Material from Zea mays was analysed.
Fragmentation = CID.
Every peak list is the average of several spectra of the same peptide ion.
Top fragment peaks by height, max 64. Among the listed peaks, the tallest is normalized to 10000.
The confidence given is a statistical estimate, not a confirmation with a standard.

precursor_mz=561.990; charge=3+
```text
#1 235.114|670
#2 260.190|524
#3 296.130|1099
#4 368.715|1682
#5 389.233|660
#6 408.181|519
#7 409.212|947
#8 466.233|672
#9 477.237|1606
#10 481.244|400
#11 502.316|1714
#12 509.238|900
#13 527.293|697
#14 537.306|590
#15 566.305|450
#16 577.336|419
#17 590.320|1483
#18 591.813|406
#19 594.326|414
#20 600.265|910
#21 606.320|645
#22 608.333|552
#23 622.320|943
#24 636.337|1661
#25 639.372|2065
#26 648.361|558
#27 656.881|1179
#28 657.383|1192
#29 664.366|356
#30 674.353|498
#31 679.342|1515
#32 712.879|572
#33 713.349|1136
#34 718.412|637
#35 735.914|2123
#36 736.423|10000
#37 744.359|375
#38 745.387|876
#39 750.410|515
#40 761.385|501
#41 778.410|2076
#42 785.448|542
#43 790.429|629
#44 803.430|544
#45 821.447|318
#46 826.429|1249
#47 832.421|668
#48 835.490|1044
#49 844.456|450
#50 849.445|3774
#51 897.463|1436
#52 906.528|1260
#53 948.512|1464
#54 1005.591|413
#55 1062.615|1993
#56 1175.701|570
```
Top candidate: NVSAHLGVAVPHIELK
Confidence in the match: 99%
Mods: none; Elemental formula: C76H126N22O21; Intensity explained: 77%
What each peak is: y6 (736.423) | b9 (849.445) | y14^2+ (735.914) | b8 (778.410) | y5 (639.372) | y10 (1062.615) | y4 (502.316) | y6^2+ (368.715) | int. PHIE (477.237) | b7 (679.342) | int. PHIEL (590.320) | b10 (948.512) | y8 (906.528) | y12^2+ iso1 (657.383) | y12^2+ (656.881) | int. SAH (296.130) | y7 (835.490) | int. SAHL (409.212) | b6 (622.320) | b5 (509.238) | int. PH (235.114) | b9-17 (832.421) | y3 (389.233) | y6-18 (718.412) | b14^2+ (712.879) | y11 (1175.701) | b13^2+ (648.361) | y15^2+ (785.448) | y2 (260.190) | a8 (750.410) | b8-17 (761.385) | a6 (594.326) | y9 (1005.591) | b12^2+ (591.813) | a5 (481.244) | a9 (821.447)